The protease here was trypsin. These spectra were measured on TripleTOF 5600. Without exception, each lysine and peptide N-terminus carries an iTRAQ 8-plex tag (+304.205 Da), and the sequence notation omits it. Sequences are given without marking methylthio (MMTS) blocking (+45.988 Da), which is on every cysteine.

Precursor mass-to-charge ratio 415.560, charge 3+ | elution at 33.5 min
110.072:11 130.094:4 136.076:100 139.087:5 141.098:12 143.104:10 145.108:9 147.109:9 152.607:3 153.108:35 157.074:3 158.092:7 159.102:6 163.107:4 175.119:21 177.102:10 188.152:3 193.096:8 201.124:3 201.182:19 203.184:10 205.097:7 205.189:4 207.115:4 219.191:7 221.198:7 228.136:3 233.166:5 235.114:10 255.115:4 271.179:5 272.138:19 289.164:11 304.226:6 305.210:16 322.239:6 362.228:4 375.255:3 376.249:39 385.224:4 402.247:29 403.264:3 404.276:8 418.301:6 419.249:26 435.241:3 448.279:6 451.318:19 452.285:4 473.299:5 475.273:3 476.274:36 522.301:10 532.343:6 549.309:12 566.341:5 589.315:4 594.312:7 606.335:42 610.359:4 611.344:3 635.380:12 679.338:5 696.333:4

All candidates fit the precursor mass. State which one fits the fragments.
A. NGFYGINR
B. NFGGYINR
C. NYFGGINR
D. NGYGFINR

D, namely NGYGFINR.

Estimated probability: 99%
What each peak is:
imm(Y): 136.076
y5: 606.335
b2: 476.274
y3: 402.247
b1: 419.249
y1: 175.119
y2-NH3: 272.138
intact tag: 305.210
y4: 549.309
y2: 289.164
int(GF-CO): 177.102
int(GF): 205.097
y1-NH3: 158.092
a2: 448.279
b4-NH3: 679.338
y3-NH3: 385.224
y5-NH3: 589.315
a3: 611.344
int(IN): 228.136